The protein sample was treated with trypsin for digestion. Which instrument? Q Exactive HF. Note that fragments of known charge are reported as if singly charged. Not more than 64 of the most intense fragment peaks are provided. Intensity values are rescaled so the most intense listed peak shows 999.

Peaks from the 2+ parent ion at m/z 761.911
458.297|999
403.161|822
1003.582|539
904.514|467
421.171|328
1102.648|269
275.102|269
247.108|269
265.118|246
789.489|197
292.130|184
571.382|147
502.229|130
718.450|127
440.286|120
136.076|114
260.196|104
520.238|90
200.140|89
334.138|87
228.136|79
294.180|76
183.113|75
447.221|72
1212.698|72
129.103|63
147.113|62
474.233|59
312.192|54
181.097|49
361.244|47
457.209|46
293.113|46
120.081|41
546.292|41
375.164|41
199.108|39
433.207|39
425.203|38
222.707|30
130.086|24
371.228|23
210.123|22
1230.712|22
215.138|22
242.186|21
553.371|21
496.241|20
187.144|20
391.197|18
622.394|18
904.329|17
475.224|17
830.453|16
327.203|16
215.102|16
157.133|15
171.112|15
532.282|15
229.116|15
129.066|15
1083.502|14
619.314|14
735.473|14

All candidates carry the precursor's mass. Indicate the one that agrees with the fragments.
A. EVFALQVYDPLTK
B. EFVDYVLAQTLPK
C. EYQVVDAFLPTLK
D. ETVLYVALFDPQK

Chosen: C (EYQVVDAFLPTLK). The b and y ions that match come to 5 for A, 2 for B, 15 for C and 1 for D.

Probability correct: 99%
Assignments: Imm-F (120.081), y1-H2O+ (129.103), y1-NH3+ (130.086), Imm-Y (136.076), y1+ (147.113), PT-CO internal (171.112), PT-H2O internal (181.097), TL-CO internal (187.144), PT internal (199.108), QV-CO internal (200.140), VD internal (215.102), TL internal (215.138), QV internal (228.136), y2-H2O+ (242.186), y2+ (260.196), a2+ (265.118), b2-H2O+ (275.102), YQ internal (292.130), b2+ (293.113), LPT-H2O internal (294.180), LPT internal (312.192), QVV internal (327.203), DAF internal (334.138), y3+ (361.244), YQV internal (391.197), b3-H2O+ (403.161), b3+ (421.171), VDAF internal (433.207), y4-H2O+ (440.286), DAFL internal (447.221), y4+ (458.297), b4-H2O+ (502.229), b4+ (520.238), y5-H2O+ (553.371), y5+ (571.382), b5+ (619.314), y6+ (718.450), y7+ (789.489), y8+ (904.514), y9+ (1003.582), y10+ (1102.648), y11-H2O+ (1212.698), y11+ (1230.712)